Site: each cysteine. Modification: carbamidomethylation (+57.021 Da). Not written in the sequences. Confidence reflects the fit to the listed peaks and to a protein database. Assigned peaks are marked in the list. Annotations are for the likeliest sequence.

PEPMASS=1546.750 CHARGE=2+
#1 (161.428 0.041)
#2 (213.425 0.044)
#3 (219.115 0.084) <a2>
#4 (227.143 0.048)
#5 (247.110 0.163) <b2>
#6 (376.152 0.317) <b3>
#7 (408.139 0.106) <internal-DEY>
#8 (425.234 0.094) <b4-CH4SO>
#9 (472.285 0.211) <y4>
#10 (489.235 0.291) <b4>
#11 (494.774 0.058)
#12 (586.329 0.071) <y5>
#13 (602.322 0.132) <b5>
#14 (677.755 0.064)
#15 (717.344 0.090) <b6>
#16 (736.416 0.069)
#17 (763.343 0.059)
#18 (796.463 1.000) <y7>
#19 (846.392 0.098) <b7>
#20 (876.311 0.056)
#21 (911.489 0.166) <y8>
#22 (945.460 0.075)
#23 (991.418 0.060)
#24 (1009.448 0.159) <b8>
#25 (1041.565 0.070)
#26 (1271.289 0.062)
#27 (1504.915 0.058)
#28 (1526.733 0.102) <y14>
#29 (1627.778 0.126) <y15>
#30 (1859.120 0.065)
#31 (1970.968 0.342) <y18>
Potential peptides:
1. M[+15.9949]VELLDEYIPFVTGSEINDDPLNPISR, 99%
Mods: oxidation on M1
Molecular formula: C137H214N32O47S
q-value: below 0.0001
Protein match: Mg-chelatase subunit ChlI-like protein (Fjoh_4336, A5FBS5)
Protein positions: 82-108

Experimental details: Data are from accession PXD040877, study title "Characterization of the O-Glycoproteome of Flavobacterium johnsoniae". Origin (species): Flavobacterium johnsoniae UW101. Conditions of this sample: strain: UW101; material: soluble fraction; extract: SDS-PAGE gel bands, trypsin digest. Proteins were digested with trypsin. Acquisition was done on Orbitrap Fusion Lumos.